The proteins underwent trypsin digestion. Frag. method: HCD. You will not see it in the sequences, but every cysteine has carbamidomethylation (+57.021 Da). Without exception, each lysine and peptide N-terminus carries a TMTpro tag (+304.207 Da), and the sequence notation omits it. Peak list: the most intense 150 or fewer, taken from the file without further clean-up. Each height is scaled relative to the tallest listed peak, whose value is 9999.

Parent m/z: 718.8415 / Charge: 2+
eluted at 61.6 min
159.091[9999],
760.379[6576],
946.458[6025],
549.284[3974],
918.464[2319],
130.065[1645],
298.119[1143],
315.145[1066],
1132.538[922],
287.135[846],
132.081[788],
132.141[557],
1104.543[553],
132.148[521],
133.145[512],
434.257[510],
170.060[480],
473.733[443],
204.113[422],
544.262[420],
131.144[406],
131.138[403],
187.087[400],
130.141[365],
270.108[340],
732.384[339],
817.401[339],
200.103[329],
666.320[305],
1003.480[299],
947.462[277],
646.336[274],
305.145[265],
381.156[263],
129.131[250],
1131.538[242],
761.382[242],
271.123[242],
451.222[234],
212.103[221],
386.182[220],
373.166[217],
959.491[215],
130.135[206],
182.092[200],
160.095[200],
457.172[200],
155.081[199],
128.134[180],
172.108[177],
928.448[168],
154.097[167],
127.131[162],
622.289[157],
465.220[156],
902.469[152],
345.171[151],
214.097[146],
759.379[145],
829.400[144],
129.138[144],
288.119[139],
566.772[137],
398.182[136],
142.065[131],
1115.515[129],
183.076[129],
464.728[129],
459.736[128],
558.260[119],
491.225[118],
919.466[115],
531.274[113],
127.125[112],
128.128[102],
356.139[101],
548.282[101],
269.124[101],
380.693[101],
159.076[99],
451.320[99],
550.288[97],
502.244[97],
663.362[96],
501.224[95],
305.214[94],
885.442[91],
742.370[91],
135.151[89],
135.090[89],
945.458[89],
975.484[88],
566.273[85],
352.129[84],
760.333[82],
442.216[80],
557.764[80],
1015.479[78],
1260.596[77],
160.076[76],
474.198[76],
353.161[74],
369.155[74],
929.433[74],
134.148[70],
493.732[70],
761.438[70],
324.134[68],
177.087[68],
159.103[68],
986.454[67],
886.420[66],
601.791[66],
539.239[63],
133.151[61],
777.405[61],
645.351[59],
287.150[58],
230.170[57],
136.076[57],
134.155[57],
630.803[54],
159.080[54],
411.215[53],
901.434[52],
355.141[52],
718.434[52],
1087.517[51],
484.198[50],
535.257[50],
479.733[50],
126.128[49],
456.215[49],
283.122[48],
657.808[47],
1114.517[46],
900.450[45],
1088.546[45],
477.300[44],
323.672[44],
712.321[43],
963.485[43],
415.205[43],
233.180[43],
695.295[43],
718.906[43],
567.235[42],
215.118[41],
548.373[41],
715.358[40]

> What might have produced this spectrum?
EDPNWWQAS
Assignment confidence: 0.99

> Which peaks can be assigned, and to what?
126.128 (tag reporter), 127.125 (tag reporter), 127.131 (tag reporter), 128.128 (tag reporter), 128.134 (tag reporter), 129.131 (tag reporter), 129.138 (tag reporter), 130.135 (tag reporter), 130.141 (tag reporter), 131.138 (tag reporter), 131.144 (tag reporter), 132.141 (tag reporter), 132.148 (tag reporter), 133.145 (tag reporter), 133.151 (tag reporter), 134.148 (tag reporter), 134.155 (tag reporter), 135.151 (tag reporter), 159.076 (y2-H2O+), 159.091 (imm W), 160.095 (imm W iso1), 172.108 (internal QA-CO), 177.087 (y2+), 200.103 (internal QA), 212.103 (internal PN), 287.135 (y3-H2O+), 287.150 (internal WQ-CO), 288.119 (y3-NH3+), 305.145 (y3+), 305.214 (whole tag), 315.145 (internal WQ), 345.171 (internal WW-CO), 373.166 (internal WW), 386.182 (internal WQA), 398.182 (internal PNW), 434.257 (b1+), 474.198 (y4-NH3+), 491.225 (y4+), 501.224 (internal WWQ), 531.274 (b2-H2O+), 549.284 (b2+), 550.288 (b2+ iso1), 646.336 (b3+), 712.321 (internal PNWWQ), 732.384 (a4+), 742.370 (b4-H2O+), 760.379 (b4+), 761.382 (b4+ iso1), 918.464 (a5+), 919.466 (a5+ iso1), 928.448 (b5-H2O+), 929.433 (b5-NH3+), 946.458 (b5+), 947.462 (b5+ iso1), 1104.543 (a6+), 1114.517 (b6-H2O+), 1115.515 (b6-NH3+), 1132.538 (b6+), 1260.596 (b7+)

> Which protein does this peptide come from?
Protein PALS2 (Pals2, Q9JLB0), residues 268 to 276.

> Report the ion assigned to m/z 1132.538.
Assignment for m/z 1132.538: b6+, i.e. the first 6 residues (EDPNWW), charge 1+.

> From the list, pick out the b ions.
b1, b2, b3, b4, b5, b6 and b7.